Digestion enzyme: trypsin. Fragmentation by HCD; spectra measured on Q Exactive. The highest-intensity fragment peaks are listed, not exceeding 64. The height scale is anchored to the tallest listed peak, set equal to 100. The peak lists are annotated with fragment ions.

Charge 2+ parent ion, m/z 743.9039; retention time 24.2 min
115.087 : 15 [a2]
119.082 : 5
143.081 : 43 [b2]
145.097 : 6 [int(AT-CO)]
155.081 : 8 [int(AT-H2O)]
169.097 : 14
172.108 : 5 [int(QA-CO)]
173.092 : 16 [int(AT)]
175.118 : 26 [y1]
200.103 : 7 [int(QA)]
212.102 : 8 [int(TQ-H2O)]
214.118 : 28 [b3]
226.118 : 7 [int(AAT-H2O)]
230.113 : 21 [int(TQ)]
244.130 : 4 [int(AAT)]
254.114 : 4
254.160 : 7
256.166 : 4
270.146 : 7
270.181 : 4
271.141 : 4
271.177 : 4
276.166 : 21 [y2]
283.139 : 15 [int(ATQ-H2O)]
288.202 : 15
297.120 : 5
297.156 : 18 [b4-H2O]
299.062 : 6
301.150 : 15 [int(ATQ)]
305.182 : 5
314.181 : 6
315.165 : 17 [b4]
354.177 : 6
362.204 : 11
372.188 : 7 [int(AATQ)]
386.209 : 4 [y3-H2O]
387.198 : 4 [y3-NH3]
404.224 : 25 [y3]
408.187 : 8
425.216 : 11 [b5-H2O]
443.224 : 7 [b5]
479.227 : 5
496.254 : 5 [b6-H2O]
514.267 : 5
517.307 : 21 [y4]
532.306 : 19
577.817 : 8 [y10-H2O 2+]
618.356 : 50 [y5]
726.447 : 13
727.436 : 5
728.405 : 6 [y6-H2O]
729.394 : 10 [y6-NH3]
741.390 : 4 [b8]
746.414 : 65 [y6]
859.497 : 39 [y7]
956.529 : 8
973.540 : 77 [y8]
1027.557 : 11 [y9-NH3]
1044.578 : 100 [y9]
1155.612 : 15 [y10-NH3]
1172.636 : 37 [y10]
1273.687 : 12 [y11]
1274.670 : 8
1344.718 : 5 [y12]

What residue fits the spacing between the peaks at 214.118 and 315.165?
Subtraction gives 101.047, which matches the residue mass of threonine (T) (101.048).

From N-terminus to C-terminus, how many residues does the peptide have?
Residue count: 14.

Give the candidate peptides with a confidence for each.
{"AAATQANLQTLQTR": "near certain"}

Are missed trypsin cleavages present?
None present.

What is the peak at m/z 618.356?
m/z 618.356 is due to y5, that is, the last 5 residues (TLQTR), charge 1+.

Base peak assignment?
mz=1044.578; ion=y9; description=the last 9 residues (ANLQTLQTR), charge 1+